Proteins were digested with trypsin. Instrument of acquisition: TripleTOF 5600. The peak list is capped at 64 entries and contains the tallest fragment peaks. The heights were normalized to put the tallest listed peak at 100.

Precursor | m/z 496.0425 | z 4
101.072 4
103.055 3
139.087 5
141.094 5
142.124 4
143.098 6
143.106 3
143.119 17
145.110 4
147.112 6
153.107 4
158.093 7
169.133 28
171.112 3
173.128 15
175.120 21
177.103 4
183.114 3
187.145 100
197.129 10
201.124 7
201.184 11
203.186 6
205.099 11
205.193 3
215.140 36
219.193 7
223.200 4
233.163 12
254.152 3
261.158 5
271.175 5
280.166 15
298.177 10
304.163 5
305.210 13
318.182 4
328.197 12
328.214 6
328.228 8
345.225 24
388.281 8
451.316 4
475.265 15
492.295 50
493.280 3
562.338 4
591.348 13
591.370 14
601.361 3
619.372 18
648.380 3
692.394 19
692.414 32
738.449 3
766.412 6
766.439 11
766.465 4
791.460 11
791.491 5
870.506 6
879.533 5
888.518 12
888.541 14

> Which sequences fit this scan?
TLLFGEK[iTRAQ8plex]PVTVFGIR
Estimated probability: 99%

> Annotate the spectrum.
187.145 is a2; 492.295 is y4; 215.140 is b2; 692.414 is y6; 345.225 is y3; 175.120 is y1; 619.372 is int GEK[iTRAQ8plex]; 143.119 is int GI-CO; 475.265 is y4-NH3; 173.128 is int VT-CO; 280.166 is int PVT-H2O; 591.370 is y5; 888.541 is y8; 328.197 is y3-NH3; 205.099 is int FG; 298.177 is int PVT; 197.129 is b2-H2O; 328.228 is b3; 201.124 is int VT; 158.093 is y1-NH3; 870.506 is y8-H2O; 791.491 is y7; 271.175 is y2-NH3; 318.182 is int LFG; 177.103 is int FG-CO; 601.361 is int GEK[iTRAQ8plex]-H2O; 171.112 is int GI; 183.114 is int VT-H2O

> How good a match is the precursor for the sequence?
The mass error is -15.4 ppm, as the calculated m/z is 496.0501.

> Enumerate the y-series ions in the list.
y1, y3, y4, y5, y6, y7 and y8.